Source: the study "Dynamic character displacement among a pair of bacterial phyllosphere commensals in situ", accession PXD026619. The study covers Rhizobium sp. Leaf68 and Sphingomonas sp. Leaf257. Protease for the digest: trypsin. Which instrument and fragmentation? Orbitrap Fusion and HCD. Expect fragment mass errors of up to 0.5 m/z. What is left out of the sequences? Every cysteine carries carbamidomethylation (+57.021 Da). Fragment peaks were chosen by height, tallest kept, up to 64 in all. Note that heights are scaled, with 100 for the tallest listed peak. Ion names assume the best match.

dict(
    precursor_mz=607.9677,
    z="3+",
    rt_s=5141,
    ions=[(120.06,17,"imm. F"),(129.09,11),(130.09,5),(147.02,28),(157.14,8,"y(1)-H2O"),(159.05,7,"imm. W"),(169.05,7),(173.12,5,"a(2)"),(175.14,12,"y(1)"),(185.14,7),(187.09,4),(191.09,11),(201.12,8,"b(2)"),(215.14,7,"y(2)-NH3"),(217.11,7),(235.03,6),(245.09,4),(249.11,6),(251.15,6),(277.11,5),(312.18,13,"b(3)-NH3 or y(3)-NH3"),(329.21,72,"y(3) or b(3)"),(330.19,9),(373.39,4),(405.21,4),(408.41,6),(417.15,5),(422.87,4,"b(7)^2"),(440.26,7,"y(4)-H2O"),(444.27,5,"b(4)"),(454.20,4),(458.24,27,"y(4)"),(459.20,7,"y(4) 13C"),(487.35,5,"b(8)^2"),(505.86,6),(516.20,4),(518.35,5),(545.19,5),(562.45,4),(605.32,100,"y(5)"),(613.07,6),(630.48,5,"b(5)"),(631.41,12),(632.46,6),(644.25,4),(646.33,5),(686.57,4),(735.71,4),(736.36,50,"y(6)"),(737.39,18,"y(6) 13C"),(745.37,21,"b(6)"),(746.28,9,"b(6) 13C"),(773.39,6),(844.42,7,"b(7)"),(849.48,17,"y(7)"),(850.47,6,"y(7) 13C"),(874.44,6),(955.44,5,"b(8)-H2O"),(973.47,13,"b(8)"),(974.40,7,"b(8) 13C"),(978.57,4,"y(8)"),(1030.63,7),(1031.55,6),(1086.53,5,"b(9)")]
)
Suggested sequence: VTKDWDVELMFEPGR
Conf.: firm
Mods: none | Calculated monoisotopic mass: 1820.8767 Da | Error: +2.5 ppm | Matched intensity: 67% | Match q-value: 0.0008 | Order not fixed by the main ion series: V1-T2, K3-D4, E12-G14